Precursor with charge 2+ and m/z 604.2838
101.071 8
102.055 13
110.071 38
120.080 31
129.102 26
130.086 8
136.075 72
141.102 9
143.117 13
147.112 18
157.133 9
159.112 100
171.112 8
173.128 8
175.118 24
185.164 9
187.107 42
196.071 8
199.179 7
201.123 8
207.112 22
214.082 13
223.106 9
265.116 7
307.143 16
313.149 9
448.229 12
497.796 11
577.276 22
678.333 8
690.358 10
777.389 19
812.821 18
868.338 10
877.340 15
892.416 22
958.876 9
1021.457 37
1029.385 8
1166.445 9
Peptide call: SVEDSLEC(cam)LR
Conf.: 0.99
Formula: C48H82N14O20S; Theoretical neutral mass: 1206.5551 Da; Mass error: -1.7 ppm; Explained intensity: 40%; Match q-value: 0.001; Protein: Clathrin heavy chain 1 (CLTC, Q00610); Location: 659-668; Organism: Homo sapiens; Neutral mass: 1206.553 Da; Residues whose order the peaks leave open: S1-V2, C8-L9
Marked peaks:
immonium E	102.06
a2	159.11
y1	175.12
b2	187.11
y3	448.23
y4	577.28
y5	690.36
y6	777.39
y7	892.42
y8	1021.46

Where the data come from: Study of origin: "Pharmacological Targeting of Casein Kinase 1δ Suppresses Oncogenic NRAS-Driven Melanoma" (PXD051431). Sample origin: Homo sapiens. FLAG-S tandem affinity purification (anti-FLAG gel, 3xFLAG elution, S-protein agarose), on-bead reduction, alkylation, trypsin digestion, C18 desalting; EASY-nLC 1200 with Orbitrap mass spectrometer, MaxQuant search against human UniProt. Recorded for this sample: material: cells; treatment: bait: FLAG-S-USP46; extract: tandem affinity purification (anti-FLAG then S-protein). Proteins were proteolysed with trypsin. Note that the data were acquired on Q Exactive with HCD fragmentation.